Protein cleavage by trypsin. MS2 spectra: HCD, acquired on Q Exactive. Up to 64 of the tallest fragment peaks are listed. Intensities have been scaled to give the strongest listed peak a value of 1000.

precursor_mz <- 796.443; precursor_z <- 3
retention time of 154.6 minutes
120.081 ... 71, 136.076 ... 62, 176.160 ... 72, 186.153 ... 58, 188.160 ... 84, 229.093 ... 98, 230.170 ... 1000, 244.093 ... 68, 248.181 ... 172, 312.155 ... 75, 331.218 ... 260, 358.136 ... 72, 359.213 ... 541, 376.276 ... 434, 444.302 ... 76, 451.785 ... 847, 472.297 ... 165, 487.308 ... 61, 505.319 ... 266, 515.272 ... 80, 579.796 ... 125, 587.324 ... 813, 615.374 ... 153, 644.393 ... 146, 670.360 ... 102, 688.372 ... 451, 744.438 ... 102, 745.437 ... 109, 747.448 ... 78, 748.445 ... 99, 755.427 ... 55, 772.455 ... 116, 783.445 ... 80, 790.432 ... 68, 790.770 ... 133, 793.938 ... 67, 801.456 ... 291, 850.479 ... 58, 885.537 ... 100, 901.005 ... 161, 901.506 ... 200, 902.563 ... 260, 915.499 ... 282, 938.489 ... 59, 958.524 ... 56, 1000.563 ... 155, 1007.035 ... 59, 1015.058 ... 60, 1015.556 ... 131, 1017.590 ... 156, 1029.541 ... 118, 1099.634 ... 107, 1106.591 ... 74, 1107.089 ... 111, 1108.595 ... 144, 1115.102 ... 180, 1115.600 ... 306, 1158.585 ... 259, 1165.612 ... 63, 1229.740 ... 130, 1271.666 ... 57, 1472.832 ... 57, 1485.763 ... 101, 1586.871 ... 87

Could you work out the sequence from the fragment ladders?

A precursor at m/z 796.443 with charge 3+ means a neutral mass of 2386.307 Da.

y fragments, read from the C-terminus, starting with one water and one proton (19.018):
y1 376.276: +357.258 = K(+229.16)
y2 505.319: +129.043 = E
y? 902.563: +397.244 = unidentified residues
y? 1017.590: +115.027 = D
y? 1229.740: +212.150 = perhaps L/I + V (order unknown)
y? 1472.832: +243.092 = perhaps D + Q, or E + N, or G + W (order unknown)
y? 1586.871: +114.039 = N
Between the last y ion and the whole peptide (MH+): 800.44 = unidentified residues

Starting from a proton (1.007), the b series reads from the N-terminus:
b1 359.213: +358.206 = E with the terminal +229.16
b2 472.297: +113.084 = L/I
b3 587.324: +115.027 = D
b4 688.372: +101.048 = T
b5 801.456: +113.084 = L/I
b6 915.499: +114.043 = N
b7 1029.541: +114.042 = N
b8 1158.585: +129.044 = E
b9 1271.666: +113.081 = L/I
b11 1485.763: +214.097 = perhaps D + V (order unknown)

Given the precursor mass, the b ion at 1271.666 and the y ion at 1017.590 break bonds that are 99.07 apart: V

These steps get as far as [+229.1629]-ELDTLNNELVD{397.244}EK[+229.1629], leaving the gaps open. Leu and Ile weigh the same, so both are written L.

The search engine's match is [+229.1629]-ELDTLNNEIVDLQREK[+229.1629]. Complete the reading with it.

LQR accounts for the 397.244 gap (calc. 397.244).
The peptide's calculated mass is 2386.311 Da.

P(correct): 99%
Matched peaks:
  229.093 int NN
  230.170 whole tag
  244.093 int NE
  331.218 y3(2+)
  358.136 int NNE
  359.213 b1
  376.276 y1
  444.302 a2
  451.785 y5(2+)
  472.297 b2
  487.308 y2-H2O
  505.319 y2
  587.324 b3
  615.374 y8(2+)
  644.393 y3-NH3
  670.360 b4-H2O
  688.372 b4
  772.455 y4-NH3
  783.445 b5-H2O
  790.770 p-NH3(3+)
  793.938 y11(2+)
  801.456 b5
  850.479 y12(2+)
  885.537 y5-NH3
  901.005 y13(2+)
  901.506 y13(2+) 13C
  902.563 y5
  915.499 b6
  958.524 y14(2+)
  1000.563 y6-NH3
  1015.058 y15(2+)
  1015.556 y15(2+) 13C
  1017.590 y6
  1029.541 b7
  1099.634 y7-NH3
  1158.585 b8
  1229.740 y8
  1271.666 b9
  1472.832 y10
  1485.763 b11
  1586.871 y11